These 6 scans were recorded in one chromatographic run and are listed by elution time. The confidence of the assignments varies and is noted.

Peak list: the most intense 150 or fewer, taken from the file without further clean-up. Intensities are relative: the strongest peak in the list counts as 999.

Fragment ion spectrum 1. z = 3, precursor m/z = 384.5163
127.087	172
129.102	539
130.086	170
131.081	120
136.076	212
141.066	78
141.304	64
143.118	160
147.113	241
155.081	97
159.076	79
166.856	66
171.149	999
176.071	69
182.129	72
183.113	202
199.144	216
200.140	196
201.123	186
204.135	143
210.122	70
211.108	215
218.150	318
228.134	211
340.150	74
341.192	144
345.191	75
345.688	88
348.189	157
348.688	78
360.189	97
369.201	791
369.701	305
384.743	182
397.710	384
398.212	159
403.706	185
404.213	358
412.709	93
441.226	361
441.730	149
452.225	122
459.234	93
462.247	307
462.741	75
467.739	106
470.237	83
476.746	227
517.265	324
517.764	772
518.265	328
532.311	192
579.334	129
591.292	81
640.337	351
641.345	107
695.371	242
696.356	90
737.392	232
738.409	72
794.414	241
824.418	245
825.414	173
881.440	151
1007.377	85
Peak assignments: y1 +K 147.113, y2++ +N 131.081, y3 +S 348.189, b2 +LS 201.123, y1-H2O 129.102, y1-NH3 130.086, b2-H2O 183.113
Possible sequences:
- LSSLENC(cam)SNK (low)
Likely co-fragmented peptide: VVASGPGLEHGK (3+, m/z 384.21): b2 199.144, y2 204.135, y3 341.192, y4 470.237, y6 640.337, y7 737.392, y8 794.414

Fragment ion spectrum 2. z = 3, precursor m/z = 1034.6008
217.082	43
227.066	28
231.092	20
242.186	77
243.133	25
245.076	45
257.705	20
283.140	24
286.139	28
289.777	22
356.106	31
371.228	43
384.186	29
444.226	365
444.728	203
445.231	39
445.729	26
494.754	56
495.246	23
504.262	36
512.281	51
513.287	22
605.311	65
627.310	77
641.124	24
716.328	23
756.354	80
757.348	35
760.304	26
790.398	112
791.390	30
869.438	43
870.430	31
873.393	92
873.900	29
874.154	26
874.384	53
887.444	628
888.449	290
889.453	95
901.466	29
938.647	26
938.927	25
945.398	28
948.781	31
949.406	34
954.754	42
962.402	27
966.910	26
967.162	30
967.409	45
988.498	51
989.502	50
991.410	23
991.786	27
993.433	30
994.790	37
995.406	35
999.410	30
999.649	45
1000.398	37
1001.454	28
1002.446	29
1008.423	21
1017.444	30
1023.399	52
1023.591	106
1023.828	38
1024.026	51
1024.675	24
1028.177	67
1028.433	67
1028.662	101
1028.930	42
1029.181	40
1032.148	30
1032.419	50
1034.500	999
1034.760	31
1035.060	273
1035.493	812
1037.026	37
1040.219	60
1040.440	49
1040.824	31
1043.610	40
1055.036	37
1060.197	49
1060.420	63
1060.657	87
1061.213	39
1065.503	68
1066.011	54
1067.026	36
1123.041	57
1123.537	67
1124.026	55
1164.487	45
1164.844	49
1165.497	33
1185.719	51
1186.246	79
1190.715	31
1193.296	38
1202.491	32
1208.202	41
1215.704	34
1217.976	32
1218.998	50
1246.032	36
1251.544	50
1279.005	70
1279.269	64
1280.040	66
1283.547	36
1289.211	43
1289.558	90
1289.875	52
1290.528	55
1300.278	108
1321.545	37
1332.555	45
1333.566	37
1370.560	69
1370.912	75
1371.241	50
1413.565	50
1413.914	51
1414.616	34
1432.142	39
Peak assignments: -
Possible sequences: none found

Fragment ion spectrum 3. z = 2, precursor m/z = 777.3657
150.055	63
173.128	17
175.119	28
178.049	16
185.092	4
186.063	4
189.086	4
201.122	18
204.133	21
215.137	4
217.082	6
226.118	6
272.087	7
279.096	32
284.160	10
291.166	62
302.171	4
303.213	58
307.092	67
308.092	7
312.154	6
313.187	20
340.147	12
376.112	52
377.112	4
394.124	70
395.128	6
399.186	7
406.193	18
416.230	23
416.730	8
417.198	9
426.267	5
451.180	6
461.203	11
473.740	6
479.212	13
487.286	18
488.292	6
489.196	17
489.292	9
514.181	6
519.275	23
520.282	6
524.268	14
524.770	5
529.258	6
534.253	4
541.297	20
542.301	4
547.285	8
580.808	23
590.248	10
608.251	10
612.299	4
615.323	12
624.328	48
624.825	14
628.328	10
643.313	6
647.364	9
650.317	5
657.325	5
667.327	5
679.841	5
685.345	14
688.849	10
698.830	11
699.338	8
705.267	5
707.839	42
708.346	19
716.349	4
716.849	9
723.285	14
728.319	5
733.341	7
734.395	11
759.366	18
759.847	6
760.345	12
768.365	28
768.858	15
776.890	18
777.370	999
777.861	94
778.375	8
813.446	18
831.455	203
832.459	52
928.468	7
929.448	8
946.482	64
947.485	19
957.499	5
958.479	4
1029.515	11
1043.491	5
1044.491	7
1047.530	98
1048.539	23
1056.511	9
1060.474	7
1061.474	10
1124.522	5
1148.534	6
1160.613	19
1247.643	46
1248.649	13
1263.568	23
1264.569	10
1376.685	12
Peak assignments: -
Possible sequences: not identified

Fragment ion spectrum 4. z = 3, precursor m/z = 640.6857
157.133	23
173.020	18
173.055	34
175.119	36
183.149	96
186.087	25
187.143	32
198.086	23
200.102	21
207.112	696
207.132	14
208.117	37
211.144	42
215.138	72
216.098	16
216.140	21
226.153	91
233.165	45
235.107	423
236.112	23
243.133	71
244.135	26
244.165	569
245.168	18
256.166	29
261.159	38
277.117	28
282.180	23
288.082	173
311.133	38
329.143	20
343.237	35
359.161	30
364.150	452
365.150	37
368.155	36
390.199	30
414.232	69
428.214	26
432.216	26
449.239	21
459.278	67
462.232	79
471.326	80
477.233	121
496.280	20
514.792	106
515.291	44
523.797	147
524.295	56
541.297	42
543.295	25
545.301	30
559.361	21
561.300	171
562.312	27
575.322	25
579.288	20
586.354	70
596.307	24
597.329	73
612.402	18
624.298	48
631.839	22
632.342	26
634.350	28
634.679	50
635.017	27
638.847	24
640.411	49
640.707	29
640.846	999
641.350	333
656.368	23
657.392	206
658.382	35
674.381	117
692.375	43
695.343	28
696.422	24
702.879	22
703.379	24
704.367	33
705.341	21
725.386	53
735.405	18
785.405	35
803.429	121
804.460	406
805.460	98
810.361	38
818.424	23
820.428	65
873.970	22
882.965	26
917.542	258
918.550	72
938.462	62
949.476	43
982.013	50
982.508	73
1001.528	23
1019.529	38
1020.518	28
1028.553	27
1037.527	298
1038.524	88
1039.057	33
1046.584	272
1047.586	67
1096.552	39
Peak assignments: -
Possible sequences: no confident match

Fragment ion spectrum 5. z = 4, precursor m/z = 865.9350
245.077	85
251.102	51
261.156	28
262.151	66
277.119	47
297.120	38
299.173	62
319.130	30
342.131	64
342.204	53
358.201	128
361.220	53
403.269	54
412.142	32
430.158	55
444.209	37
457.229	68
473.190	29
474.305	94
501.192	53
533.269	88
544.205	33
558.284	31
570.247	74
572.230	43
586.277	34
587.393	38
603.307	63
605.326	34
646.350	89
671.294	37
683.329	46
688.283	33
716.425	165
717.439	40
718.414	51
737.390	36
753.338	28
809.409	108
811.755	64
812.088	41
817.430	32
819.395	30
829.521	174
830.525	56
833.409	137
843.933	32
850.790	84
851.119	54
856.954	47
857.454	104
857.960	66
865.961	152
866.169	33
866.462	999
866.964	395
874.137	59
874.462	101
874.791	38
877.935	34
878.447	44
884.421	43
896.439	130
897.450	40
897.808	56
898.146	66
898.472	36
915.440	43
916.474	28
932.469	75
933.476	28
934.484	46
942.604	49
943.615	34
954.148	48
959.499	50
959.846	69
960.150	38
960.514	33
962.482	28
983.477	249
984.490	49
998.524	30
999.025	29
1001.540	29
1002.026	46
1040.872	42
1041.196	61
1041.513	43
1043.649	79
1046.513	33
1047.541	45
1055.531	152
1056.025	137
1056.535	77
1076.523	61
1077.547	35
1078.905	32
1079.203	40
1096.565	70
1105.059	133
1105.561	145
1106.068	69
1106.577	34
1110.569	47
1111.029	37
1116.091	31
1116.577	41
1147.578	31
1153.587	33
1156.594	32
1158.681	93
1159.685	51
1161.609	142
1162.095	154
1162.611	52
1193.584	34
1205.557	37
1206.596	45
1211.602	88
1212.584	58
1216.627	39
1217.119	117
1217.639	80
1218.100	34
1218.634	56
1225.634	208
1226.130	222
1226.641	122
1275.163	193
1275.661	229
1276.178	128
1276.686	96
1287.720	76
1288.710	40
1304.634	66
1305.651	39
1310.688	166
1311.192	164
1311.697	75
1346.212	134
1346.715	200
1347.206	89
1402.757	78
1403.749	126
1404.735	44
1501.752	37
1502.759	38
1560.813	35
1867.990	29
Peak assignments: -
Possible sequences: unidentified
A peptide near this m/z would explain some peaks: FEVNISELPDEIDISSYIEQTR (3+, m/z 866.42): b2 277.119, y4 533.269, y5 646.350, b8 932.469, y8 983.477, y9 1096.565

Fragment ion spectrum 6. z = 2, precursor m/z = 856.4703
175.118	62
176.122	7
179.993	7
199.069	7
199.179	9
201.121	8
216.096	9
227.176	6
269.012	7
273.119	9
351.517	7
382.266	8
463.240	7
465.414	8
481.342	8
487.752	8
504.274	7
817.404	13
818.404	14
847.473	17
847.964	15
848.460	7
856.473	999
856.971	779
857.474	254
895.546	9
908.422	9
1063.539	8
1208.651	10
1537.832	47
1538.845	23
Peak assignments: -
Possible sequences: not identified

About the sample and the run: In terms of species, the sample is from Cricetulus griseus. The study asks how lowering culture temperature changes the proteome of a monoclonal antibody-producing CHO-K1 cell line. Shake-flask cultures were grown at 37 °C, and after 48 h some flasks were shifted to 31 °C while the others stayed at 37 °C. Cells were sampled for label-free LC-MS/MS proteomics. Recorded for this sample: strain: CHO-K1 (monoclonal antibody producing); material: cells; medium: SFM-II; treatment: 37 °C (no shift). Proteolytic enzyme: trypsin. Peptides were fragmented with HCD and the spectra were recorded on Orbitrap Eclipse.